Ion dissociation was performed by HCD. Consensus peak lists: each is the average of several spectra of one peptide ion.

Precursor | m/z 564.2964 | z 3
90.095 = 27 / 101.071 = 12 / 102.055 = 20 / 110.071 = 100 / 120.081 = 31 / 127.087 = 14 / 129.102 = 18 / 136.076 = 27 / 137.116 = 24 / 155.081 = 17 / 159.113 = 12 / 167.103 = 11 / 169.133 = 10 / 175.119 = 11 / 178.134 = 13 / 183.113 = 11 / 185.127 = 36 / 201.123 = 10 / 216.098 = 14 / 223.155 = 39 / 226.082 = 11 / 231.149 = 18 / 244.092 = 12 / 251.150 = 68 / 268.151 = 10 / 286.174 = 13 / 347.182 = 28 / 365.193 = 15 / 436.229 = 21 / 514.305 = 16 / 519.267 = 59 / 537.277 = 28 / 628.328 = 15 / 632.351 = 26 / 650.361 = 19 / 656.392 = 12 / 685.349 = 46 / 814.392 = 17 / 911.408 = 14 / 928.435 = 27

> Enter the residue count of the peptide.
It has 15 residues.

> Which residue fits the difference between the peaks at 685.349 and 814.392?
Spacing 129.043 -> glutamate (E), residue mass 129.043.

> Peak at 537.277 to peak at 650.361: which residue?
That is a gap of 113.084, so it matches leucine or isoleucine (L/I) (residue mass 113.084).

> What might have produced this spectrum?
HLNATIINEGDINTR[+10.0083] (confidence 0.99)

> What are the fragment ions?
{"110.071": "immonium H", "251.150": "b2", "519.267": "b5-H2O", "685.349": "y6", "223.155": "a2", "185.127": "y1", "347.182": "b3-H2O", "537.277": "b5", "928.435": "y8", "632.351": "b6-H2O", "436.229": "b4", "102.055": "immonium E", "650.361": "b6", "814.392": "y7", "365.193": "b3", "628.328": "y5", "911.408": "y8-NH3", "216.098": "int. NT", "286.174": "y2", "244.092": "int. NE", "226.082": "int. NE-H2O"}

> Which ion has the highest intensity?
That's immonium H at m/z 110.071, in other words the immonium ion of histidine.

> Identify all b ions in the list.
b2, b3, b4, b5 and b6.